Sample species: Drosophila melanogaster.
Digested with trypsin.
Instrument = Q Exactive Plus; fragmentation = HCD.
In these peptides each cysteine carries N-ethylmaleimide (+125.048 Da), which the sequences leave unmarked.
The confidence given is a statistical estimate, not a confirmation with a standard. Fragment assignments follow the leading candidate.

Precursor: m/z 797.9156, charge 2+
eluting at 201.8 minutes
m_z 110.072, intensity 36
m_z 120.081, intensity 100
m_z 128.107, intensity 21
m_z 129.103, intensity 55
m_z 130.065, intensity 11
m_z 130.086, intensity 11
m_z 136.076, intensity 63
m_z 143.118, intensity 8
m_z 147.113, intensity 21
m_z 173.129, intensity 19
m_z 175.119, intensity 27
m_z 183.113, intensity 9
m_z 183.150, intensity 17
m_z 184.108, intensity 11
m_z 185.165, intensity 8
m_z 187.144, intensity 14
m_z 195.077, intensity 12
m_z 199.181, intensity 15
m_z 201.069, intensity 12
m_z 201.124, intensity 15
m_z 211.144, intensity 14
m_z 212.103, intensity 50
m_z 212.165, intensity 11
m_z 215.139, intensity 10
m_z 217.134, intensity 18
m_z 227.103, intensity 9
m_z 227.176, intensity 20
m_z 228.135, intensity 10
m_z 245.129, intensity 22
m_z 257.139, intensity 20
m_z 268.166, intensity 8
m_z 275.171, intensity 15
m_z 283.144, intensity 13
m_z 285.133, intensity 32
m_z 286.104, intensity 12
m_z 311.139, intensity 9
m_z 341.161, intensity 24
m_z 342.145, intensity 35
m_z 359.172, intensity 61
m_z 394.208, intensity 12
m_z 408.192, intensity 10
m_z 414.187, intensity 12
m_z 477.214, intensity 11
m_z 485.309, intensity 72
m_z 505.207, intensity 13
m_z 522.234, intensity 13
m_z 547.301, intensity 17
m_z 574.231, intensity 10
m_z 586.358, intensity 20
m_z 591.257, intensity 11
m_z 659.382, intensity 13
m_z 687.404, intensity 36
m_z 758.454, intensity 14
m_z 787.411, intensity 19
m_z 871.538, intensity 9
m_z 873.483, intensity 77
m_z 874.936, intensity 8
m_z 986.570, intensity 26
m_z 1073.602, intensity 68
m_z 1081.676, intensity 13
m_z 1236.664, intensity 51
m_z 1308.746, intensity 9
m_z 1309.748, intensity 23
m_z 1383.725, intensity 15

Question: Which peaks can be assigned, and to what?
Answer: y1 (147.113); y3 (275.171); y5 (485.309); y6 (586.358); y7 (687.404); y8 (873.483); y9 (986.570); y10 (1073.602); y11 (1236.664); y12 (1383.725); b2 (212.103); b3 (359.172); b4 (522.234); y1-H2O (129.103); y1-NH3 (130.086); y2-NH3 (201.124); b2-NH3 (195.077); b3-H2O (341.161); b3-NH3 (342.145); b4-NH3 (505.207); b5-H2O (591.257); a2 (184.108); internal PL-CO (183.150); internal PL (211.144); internal PF-CO (217.134); internal PF (245.129); internal PLG (268.166); internal FY-CO (283.144); internal FY (311.139); internal PFY (408.192); immonium F (120.081); immonium Y (136.076)

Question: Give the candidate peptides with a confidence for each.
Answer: NPFYSIWTTPLGAK, 99%

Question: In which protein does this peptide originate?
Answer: Protein wntless (wls, Q95ST2), residues 373 to 386.

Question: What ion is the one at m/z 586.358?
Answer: m/z 586.358 is y6: the last 6 residues (TPLGAK), charge 1+.